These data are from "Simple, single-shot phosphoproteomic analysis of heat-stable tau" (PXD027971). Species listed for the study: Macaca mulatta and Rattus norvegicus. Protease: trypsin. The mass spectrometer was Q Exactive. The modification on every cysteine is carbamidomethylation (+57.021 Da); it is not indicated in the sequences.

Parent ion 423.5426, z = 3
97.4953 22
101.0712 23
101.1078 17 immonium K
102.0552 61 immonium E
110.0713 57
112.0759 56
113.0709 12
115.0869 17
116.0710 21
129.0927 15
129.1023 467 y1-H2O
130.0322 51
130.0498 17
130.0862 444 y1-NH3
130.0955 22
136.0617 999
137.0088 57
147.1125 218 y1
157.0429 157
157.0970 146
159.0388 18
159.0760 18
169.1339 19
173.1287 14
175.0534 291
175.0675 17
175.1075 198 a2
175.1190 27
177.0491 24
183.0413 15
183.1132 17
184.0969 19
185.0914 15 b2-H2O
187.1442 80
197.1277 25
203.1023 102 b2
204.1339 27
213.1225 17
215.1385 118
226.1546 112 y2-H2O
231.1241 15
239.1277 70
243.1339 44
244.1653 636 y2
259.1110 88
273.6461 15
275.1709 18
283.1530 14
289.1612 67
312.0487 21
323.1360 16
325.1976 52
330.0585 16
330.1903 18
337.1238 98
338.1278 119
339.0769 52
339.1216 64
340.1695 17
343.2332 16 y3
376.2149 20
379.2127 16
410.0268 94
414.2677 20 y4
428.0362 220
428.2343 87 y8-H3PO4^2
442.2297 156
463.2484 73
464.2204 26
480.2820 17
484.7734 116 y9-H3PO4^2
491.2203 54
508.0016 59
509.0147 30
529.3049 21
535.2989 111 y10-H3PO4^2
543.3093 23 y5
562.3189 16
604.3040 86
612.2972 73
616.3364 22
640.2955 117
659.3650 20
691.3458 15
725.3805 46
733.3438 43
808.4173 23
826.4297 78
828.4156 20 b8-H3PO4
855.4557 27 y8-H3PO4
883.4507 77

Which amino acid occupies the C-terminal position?
That is lysine (K).

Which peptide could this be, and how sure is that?
TTIS(ph)DKEAVPK
Assignment confidence: 99%

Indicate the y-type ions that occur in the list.
y1, y2, y3, y4 and y5.

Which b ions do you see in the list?
b2.

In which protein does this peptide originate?
Microtubule-associated protein (MAP2, F6Y384, Macaca mulatta), residues 448 to 458 (other genes whose proteins hold it: 1).